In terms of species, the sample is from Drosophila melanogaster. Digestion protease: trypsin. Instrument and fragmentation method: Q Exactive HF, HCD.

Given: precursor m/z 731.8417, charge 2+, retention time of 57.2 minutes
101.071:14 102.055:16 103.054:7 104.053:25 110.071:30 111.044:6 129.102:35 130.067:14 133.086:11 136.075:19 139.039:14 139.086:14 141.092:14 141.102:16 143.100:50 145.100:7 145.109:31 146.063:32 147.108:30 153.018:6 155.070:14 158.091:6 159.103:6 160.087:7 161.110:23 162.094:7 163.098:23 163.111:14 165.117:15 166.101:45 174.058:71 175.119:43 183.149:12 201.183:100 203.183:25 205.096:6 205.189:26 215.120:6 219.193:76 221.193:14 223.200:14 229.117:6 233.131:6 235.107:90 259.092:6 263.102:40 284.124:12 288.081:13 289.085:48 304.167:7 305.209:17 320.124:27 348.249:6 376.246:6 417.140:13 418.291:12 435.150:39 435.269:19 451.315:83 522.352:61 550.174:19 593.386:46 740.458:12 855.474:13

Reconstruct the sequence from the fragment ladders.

The precursor at m/z 731.8417, charge 2+, has a neutral mass of 1461.669 Da.

The y series is read from the C-terminus and starts from water plus a proton (19.018):
y1 451.315: +432.297 = K(+304.21)
y2 522.352: +71.037 = A
y3 593.386: +71.034 = A
y4 740.458: +147.072 = F
y5 855.474: +115.016 = D
From the last y ion to the whole peptide (MH+): 607.20 = an open gap

We read the b series from the N-terminus, starting from a proton (1.007):
b1 174.058: +173.051 = M with the terminal +42.01
b2 289.085: +115.027 = D

Between the cleavages of b 289.085 and y 855.474, by the precursor mass: 319.12 = an open gap

Result: [Acetyl]-MD[319.12 Da]DFAAK[iTRAQ8plex], incomplete where a mass is shown.

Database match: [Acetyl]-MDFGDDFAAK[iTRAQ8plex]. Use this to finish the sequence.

319.12: FGD, 319.117 by calculation
The whole peptide comes to 1461.675 Da, against 1461.669 measured.

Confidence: 99%
Assigned peaks:
451.315 y1
522.352 y2
593.386 y3
740.458 y4
855.474 y5
174.058 b1
289.085 b2
146.063 a1
288.081 int. GDD
320.124 int. DFG
435.150 int. DFGD
104.053 imm M
305.209 intact tag